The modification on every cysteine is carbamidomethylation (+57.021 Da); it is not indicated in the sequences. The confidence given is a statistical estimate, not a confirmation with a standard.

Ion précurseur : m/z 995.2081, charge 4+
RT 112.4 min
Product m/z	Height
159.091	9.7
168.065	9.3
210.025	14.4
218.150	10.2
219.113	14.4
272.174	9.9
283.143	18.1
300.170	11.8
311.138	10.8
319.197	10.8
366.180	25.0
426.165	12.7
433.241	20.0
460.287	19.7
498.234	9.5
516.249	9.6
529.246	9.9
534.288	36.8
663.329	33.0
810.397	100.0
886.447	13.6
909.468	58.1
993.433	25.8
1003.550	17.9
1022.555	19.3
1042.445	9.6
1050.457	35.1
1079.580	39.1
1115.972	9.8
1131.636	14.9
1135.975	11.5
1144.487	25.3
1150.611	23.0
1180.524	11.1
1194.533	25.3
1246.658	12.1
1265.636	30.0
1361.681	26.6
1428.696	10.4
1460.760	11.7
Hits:
- IWDTIEKHDTGCTAGGGADNM[Oxidation]GVFYDAGLVFETNTAK: 90%
Molecular formula: C172H257N45O60S2; Precursor error: +3.7 ppm; Bonds covered: 16 of 36; Observed mass: 3976.803 Da; Stretches of unproven order: I1-W2, D3-T4, I5-D19, M21-F24, A36-K37
Assigned peaks: [(159.091, "W immonium"), (218.150, "y2"), (272.174, "a2"), (283.143, "internal FY-CO"), (300.170, "b2"), (311.138, "internal FY"), (319.197, "y3"), (426.165, "internal FYD"), (433.241, "y4"), (498.234, "b4-H2O"), (516.249, "b4"), (534.288, "y5"), (663.329, "y6"), (810.397, "y7"), (909.468, "y8"), (993.433, "b19++"), (1022.555, "y9"), (1050.457, "b20++"), (1079.580, "y10"), (1150.611, "y11"), (1265.636, "y12"), (1428.696, "y13")]

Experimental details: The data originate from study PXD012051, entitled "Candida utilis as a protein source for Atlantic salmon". The biological material was derived from Salmo salar. Conditions of this sample: material: blood plasma. Protease: trypsin. Instrument for these spectra: Q Exactive.